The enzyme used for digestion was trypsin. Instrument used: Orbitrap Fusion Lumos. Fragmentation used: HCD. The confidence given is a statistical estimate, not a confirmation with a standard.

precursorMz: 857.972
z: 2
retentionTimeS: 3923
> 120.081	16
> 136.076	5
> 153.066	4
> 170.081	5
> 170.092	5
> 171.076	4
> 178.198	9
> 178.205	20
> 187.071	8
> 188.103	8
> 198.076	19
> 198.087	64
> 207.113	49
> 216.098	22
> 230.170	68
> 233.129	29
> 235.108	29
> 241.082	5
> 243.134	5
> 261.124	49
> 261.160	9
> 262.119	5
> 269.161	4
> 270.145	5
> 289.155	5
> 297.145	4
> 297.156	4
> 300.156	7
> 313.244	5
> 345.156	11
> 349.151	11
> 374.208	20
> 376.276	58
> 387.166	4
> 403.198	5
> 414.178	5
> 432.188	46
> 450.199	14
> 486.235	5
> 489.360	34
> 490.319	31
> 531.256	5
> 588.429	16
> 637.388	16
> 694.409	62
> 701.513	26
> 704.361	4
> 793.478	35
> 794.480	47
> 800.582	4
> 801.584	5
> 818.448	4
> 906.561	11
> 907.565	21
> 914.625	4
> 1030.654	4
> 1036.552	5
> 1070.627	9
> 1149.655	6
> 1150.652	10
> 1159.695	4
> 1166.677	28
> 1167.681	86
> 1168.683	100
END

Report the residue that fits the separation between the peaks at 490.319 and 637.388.
They sit 147.069 apart, and that matches phenylalanine (F) (residue mass 147.068).

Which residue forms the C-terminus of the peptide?
K, lysine.

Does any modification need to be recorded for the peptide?
Yes, the peptide has a TMT 6/10/11-plex tag on K13.

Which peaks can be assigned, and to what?
120.081 -> imm. F | 136.076 -> imm. Y | 207.113 -> a2 | 230.170 -> intact tag | 235.108 -> b2 | 349.151 -> b3 | 374.208 -> int PYI | 376.276 -> y1 | 432.188 -> b4-H2O | 450.199 -> b4 | 490.319 -> y2 | 531.256 -> b5-H2O | 637.388 -> y3 | 694.409 -> y4 | 793.478 -> y5 | 906.561 -> y6 | 1149.655 -> y8-NH3 | 1166.677 -> y8

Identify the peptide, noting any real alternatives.
1) SFNTVPYIVGFNK(tmt), 99%

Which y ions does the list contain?
y1, y2, y3, y4, y5, y6 and y8.

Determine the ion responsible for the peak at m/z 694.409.
The identity of the m/z 694.409 peak is y4: the last 4 residues (GFNK), charge 1+.